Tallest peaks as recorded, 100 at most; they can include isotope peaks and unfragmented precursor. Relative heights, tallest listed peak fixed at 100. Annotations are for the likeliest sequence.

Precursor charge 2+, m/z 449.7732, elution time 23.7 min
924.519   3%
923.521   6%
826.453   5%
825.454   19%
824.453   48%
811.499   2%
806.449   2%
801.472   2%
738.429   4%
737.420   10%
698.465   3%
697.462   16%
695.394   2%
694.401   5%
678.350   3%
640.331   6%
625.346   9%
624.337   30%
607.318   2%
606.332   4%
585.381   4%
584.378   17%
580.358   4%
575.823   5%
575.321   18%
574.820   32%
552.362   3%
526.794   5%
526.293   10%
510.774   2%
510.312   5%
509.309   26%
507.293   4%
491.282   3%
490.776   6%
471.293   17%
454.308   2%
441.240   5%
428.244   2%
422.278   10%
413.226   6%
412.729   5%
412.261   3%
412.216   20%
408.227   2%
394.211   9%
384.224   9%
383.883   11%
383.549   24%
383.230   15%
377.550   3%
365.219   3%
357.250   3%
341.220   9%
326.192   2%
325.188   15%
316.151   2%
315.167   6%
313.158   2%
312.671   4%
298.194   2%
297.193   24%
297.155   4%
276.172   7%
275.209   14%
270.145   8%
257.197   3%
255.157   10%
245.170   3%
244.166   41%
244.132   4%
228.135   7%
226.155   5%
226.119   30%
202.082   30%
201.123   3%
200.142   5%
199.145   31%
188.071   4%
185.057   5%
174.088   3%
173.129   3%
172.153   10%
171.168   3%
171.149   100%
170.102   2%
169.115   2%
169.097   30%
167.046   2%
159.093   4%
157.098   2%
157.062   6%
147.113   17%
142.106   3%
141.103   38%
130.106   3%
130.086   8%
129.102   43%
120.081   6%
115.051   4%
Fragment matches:
147.113 → y1
244.166 → y2
357.250 → y3
471.293 → y4
584.378 → y5
697.462 → y6
811.499 → y7
202.082 → b2
315.167 → b3
129.102 → y1-H2O
130.086 → y1-NH3
226.155 → y2-H2O
185.057 → b2-NH3
297.155 → b3-H2O
174.088 → a2
130.106 → y1-H2O 13C
245.170 → y2 13C
585.381 → y5 13C
698.465 → y6 13C
Top candidate: SNLINIPK [near certain]
Calculated mass: 897.5284 Da; Explained intensity: 22%; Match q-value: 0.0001; Protein match: Helix-turn-helix type 11 domain-containing protein (ehaT, Q6LX85); Residues: 2-9; Observed mass: 897.532 Da; Order not fixed by the main ion series: none
Probably mixed in: VVPAGVSLDSFKK, 3+, precursor 449.59. Ions: b2 199.145, y2 275.209, y3 422.278, y4 509.309, y5 624.337, y6 737.420, y7 824.453, y8 923.521

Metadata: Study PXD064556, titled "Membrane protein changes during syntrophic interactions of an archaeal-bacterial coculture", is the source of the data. Species listed for the study: Nitratidesulfovibrio vulgaris str. Hildenborough and Methanococcus maripaludis S2. Recorded for this sample: treatment: monoculture; material: whole cells; medium: CCMA medium, anaerobic, 37 °C; time: stationary phase. Protease used: trypsin. Instrument used: Orbitrap Exploris 480. Fragmentation used: HCD.